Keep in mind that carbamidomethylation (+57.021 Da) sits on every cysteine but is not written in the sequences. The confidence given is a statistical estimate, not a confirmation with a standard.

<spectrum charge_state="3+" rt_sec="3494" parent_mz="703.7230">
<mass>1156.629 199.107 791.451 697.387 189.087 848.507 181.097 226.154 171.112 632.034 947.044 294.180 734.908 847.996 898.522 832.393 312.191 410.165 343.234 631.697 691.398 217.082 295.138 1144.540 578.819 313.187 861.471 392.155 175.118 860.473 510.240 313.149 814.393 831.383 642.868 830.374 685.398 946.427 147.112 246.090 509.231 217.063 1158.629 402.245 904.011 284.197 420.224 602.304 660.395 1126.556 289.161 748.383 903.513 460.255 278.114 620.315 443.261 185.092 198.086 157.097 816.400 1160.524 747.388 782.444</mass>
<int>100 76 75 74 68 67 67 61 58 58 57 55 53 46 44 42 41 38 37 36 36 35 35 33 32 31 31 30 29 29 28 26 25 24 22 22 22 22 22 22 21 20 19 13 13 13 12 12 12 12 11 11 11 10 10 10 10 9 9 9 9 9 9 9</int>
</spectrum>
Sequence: SEPTIISPKPFSKPQEPVK [confident]
Modified residues: none
Elemental formula: C97H157N23O29
Mass error: -2.2 ppm
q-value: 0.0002
Protein: Actin-binding protein (ABP1, P15891)
Position in protein: 383-401
Species: Saccharomyces cerevisiae
Matched peaks: y_1 147.112, y_3 343.234, y_6 697.387, y_10 1156.629, y_10^2 578.819, y_11^2 642.868, y_12^2 691.398, y_13^2 734.908, y_14^2 791.451, y_15^2 847.996, y_16^2 898.522, y_17^2 947.044, y_17^3 631.697, b_2 217.082, y_14-H2O^2 782.444, a_2 189.087, int. PTI-H2O 294.180, int. PTI 312.191, int. SPK 313.187, int. KPFS 460.255, int. PKPFSK 685.398, y_17^3 iso1 632.034

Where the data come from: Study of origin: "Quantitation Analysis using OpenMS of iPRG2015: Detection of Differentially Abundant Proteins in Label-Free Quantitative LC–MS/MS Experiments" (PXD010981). The sample was taken from Saccharomyces cerevisiae. Conditions of this sample: strain: S288c (ATCC 204508); material: tryptic digest of whole cells with spiked-in protein digests; spike-in mixture: sample 1. Peptides were produced with trypsin as the protease. How were the spectra acquired? On Q Exactive, using HCD.